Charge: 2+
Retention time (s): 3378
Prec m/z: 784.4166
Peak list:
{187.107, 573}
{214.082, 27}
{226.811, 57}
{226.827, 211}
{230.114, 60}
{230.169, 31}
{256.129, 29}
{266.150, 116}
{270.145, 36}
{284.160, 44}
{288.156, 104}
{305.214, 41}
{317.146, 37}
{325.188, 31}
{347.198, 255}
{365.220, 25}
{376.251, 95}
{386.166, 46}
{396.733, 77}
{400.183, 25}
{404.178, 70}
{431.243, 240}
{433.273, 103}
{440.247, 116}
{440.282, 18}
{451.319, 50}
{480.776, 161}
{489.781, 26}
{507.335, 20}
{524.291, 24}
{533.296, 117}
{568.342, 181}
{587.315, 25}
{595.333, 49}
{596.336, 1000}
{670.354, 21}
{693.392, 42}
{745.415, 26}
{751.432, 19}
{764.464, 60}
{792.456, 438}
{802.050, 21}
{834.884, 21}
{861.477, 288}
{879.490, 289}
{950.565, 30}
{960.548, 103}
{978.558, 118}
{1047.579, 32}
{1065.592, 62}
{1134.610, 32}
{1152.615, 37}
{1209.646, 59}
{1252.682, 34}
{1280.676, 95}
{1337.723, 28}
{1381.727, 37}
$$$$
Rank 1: [TMTpro]-AGYPVSVSSGATPA
P(correct): 99%
Chemical formula: C63[13C]7H111N15[15N]2O23
Neutral mass: 1566.819 Da
Order taken from the database: P13-A14
Assignments: 187.107 is y_2, 230.114 is internal-GAT, 266.150 is internal-PVS-H2O, 270.145 is y_3-H2O, 284.160 is internal-PVS, 288.156 is y_3, 305.214 is intact tag, 317.146 is internal-SGAT, 376.251 is b_1, 433.273 is b_2, 568.342 is a_3, 596.336 is b_3, 693.392 is b_4, 764.464 is a_5, 792.456 is b_5, 861.477 is b_6-H2O, 879.490 is b_6, 950.565 is a_7, 960.548 is b_7-H2O, 978.558 is b_7, 1047.579 is b_8-H2O, 1065.592 is b_8, 1134.610 is b_9-H2O, 1152.615 is b_9, 1209.646 is b_10, 1252.682 is a_11, 1280.676 is b_11, 1381.727 is b_12

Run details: Enzyme: trypsin. Tandem mass spectra were obtained on Orbitrap Fusion Lumos.